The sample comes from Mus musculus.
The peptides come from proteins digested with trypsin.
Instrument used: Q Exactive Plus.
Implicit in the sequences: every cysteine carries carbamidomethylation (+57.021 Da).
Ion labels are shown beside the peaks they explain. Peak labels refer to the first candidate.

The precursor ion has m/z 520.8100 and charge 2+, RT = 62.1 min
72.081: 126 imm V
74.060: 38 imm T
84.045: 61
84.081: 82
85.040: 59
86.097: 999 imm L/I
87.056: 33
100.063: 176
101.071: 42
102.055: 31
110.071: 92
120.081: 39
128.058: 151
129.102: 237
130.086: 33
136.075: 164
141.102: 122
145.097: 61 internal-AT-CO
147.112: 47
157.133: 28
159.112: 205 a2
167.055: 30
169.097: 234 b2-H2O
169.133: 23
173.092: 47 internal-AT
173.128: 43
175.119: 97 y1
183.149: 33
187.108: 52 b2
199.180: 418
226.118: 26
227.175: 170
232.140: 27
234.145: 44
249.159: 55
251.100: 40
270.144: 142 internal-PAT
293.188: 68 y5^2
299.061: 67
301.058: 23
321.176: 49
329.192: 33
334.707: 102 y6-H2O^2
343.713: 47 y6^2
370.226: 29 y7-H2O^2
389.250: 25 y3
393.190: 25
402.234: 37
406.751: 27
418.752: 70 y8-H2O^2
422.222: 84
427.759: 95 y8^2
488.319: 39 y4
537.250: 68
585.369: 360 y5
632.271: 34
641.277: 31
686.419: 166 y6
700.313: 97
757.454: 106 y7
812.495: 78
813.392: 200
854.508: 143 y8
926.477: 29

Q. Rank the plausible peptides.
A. SVPATPVLTR (confidence 99%)

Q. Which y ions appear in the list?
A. y1, y3, y4, y5, y6, y7 and y8.

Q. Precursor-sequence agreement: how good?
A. Calc. m/z 520.8086, error +2.7 ppm.

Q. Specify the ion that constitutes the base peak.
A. The signal at m/z 86.097 is annotated imm L/I: the immonium ion of leucine or isoleucine.